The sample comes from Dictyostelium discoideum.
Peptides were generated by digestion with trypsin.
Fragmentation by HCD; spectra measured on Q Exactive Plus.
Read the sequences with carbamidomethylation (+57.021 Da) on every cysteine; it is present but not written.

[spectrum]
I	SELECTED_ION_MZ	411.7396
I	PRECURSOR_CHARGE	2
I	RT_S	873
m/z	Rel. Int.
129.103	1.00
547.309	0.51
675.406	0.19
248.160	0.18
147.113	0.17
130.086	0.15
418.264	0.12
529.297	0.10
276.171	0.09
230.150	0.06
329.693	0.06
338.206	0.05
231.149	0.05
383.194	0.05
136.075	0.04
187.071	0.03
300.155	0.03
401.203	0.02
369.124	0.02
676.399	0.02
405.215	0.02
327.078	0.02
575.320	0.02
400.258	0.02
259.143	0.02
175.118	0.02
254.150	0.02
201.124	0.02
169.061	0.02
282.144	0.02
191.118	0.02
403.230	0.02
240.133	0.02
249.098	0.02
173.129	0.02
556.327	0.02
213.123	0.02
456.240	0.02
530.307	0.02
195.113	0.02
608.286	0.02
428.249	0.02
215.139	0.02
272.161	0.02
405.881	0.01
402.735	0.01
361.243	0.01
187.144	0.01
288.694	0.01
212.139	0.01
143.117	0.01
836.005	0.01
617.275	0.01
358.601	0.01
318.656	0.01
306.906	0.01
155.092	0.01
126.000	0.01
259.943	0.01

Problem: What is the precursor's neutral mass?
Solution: From (m/z − 1.00728) × 2 we get 821.465 Da.

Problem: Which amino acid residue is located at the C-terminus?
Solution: Lysine, written K.

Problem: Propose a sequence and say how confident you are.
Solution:
- FKEGLTK | near certain

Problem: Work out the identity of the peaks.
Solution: 129.103 -> y(1)-H2O; 547.309 -> y(5); 675.406 -> y(6); 248.160 -> y(2); 147.113 -> y(1); 130.086 -> y(1)-NH3; 418.264 -> y(4); 529.297 -> y(5)-H2O; 276.171 -> b(2); 230.150 -> y(2)-H2O; 329.693 -> y(6)-NH3^2; 338.206 -> y(6)^2; 187.071 -> int EG; 300.155 -> int EGL; 401.203 -> int EGLT; 405.215 -> b(3); 575.320 -> b(5); 400.258 -> y(4)-H2O; 259.143 -> b(2)-NH3; 254.150 -> int GLT-H2O; 201.124 -> y(4)-NH3^2; 169.061 -> int EG-H2O; 282.144 -> int EGL-H2O; 403.230 -> precursor-NH3^2; 428.249 -> int KEGL; 215.139 -> int LT; 272.161 -> int GLT; 402.735 -> precursor-H2O^2; 361.243 -> y(3); 187.144 -> int LT-CO

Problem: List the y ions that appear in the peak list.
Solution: y1, y2, y3, y4, y5 and y6.

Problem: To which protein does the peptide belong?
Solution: Recoverin family protein DDB_G0274781 (DDB_G0274781, Q86A72), residues 62 to 68.